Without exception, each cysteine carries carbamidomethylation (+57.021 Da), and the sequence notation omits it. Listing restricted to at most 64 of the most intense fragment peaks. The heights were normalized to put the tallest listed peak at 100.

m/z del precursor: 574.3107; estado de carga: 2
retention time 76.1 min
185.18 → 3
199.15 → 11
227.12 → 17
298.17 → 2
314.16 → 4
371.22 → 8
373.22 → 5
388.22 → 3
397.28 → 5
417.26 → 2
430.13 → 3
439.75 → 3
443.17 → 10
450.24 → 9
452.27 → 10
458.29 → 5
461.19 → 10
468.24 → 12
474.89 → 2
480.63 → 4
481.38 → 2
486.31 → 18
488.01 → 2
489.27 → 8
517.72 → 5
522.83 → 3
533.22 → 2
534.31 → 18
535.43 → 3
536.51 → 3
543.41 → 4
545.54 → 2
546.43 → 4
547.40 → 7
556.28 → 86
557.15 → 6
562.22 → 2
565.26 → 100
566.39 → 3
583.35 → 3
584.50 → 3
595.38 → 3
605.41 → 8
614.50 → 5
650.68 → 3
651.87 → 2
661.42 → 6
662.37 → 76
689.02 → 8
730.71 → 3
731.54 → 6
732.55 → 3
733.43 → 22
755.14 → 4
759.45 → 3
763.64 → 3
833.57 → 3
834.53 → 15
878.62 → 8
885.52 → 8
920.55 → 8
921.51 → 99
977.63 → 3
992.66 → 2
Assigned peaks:
mz,ion
185.18,y1 +R[+10.0083]
371.22,y2 +W
534.31,y3 +Y
605.41,y4 +A
662.37,y5 +G
733.43,y6 +A
834.53,y7 +T
921.51,y8 +S
461.19,y8++
227.12,b2 +LL
314.16,b3 +S
486.31,b5 +TA
543.41,b6 +G
614.50,b7 +A
452.27,y8-H2O++
397.28,b4-H2O
468.24,b5-H2O
759.45,b8-H2O
199.15,a2
458.29,a5
565.26,p-H2O++
535.43,y3 isotope
Best candidate: LLSTAGAYWR[+10.0083]
Estimated confidence: almost certain, 99%
Modifications: a heavy SILAC label on R10; Chemical formula: C47[13C]6H80N10[15N]4O14; Share of listed intensity explained: 64%; Bonds covered: 8 of 9; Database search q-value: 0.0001; Source protein: Threonine--tRNA ligase (thrS, A6QHL6); Residues: 197-206

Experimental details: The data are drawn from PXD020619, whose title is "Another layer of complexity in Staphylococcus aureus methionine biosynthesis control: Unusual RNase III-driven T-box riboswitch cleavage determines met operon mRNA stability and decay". Taxon: Staphylococcus aureus subsp. aureus str. Newman. Peptides were produced with trypsin as the protease. The technique used to fragment the peptides was CID. Fragment masses are of low resolution, good to about 0.5 m/z.